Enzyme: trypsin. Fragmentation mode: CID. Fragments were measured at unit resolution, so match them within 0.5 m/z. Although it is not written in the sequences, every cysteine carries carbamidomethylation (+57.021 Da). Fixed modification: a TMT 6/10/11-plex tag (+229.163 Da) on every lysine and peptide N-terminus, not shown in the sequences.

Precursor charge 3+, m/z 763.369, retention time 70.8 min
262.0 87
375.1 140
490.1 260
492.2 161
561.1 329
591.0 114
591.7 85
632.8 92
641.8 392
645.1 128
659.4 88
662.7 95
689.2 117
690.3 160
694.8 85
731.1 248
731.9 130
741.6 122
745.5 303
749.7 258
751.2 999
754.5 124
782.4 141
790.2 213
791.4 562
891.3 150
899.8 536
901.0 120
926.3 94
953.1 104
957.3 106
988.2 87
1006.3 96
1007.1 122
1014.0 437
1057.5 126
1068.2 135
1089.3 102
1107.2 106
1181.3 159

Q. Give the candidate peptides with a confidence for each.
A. DFPGSGYDLTDTTQADLSR, 0.99

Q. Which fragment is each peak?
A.
y_2: 262.0
y_3: 375.1
y_4: 490.1
b_2: 492.2
y_5: 561.1
b_9++: 591.0
b_10-H2O++: 632.8
b_10++: 641.8
y_6: 689.2
b_11-H2O++: 690.3
y_13++ or b_12++: 749.7
y_7 or b_6: 790.2
b_13-H2O++: 791.4
y_8: 891.3
b_15++: 899.8
b_16++: 957.3
y_9: 1006.3
b_17++: 1014.0
b_18++: 1057.5
b_8: 1068.2
y_10: 1107.2
b_9: 1181.3

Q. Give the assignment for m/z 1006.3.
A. The ion observed at m/z 1006.3 is y_9. It represents the last 9 residues (DTTQADLSR), charge 1+.

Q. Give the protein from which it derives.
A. Leucine-rich repeat and calponin homology domain-containing protein 2 (LRCH2, Q5VUJ6), residues 102 to 120.